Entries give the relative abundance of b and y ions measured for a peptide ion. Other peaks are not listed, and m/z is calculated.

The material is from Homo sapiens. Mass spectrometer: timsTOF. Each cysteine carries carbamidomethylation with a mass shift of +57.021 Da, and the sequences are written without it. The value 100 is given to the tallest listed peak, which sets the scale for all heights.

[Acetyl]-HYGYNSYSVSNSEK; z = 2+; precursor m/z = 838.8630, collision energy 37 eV
(343.14, 31) [b2];
(477.23, 33) [y4];
(563.22, 79) [b4];
(564.26, 40) [y5];
(663.33, 71) [y6];
(677.27, 27) [b5];
(750.36, 100) [y7];
(913.43, 38) [y8];
(927.36, 42) [b7];
(1000.46, 38) [y9];
(1113.46, 38) [b9];
(1114.50, 24) [y10];
(1314.54, 15) [b11];
(1334.59, 54) [y12];
(1497.65, 14) [y13]

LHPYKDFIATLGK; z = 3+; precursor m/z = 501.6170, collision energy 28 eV
(204.13, 41) [y2];
(251.15, 100) [b2];
(317.22, 99) [y3];
(418.27, 15) [y4];
(451.23, 66) [b7++];
(489.30, 74) [y5];
(496.79, 85) [y9++];
(543.29, 55) [b9++];
(578.32, 58) [y10++];
(602.39, 74) [y6];
(626.85, 87) [y11++];
(639.36, 32) [b5];
(695.38, 13) [y12++];
(749.46, 41) [y7];
(864.48, 41) [y8];
(992.58, 15) [y9];
(1155.64, 20) [y10]

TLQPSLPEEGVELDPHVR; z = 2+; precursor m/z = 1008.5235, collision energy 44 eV
(343.20, 55) [b3];
(508.30, 100) [y4];
(527.28, 37) [b5];
(623.33, 38) [y5];
(640.37, 41) [b6];
(736.41, 31) [y6];
(737.42, 20) [b7];
(865.45, 95) [y7];
(866.46, 42) [b8];
(995.50, 20) [b9];
(1021.54, 25) [y9];
(1150.59, 45) [y10];
(1151.59, 17) [b11];
(1279.63, 16) [y11];
(1280.64, 25) [b12];
(1376.68, 30) [y12];
(1393.72, 25) [b13];
(1489.76, 19) [y13];
(1508.75, 14) [b14];
(1576.80, 18) [y14];
(1673.85, 31) [y15]

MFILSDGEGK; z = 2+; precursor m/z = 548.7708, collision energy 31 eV
(204.13, 17) [y2];
(279.12, 12) [b2];
(333.18, 13) [y3];
(390.20, 41) [y4];
(392.20, 15) [b3];
(505.23, 44) [y5];
(505.28, 5) [b4];
(592.26, 80) [y6];
(705.34, 99) [y7];
(707.34, 23) [b6];
(764.36, 9) [b7];
(818.43, 100) [y8];
(965.49, 48) [y9]

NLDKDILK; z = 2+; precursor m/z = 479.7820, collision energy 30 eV
(260.20, 22) [y2];
(343.16, 30) [b3];
(373.28, 14) [y3];
(471.26, 50) [b4];
(488.31, 43) [y4];
(586.28, 46) [b5];
(616.40, 24) [y5];
(699.37, 34) [b6];
(731.43, 100) [y6];
(812.45, 65) [b7];
(844.51, 22) [y7]

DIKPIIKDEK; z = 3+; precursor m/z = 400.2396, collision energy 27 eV
(276.16, 84) [y2];
(391.18, 100) [y3];
(421.75, 81) [y7++];
(454.27, 44) [b4];
(462.28, 67) [b8++];
(485.80, 17) [y8++];
(519.28, 16) [y4];
(542.34, 28) [y9++];
(567.35, 57) [b5];
(632.36, 49) [y5];
(680.43, 19) [b6];
(745.45, 54) [y6];
(808.53, 54) [b7];
(842.50, 30) [y7];
(923.56, 41) [b8]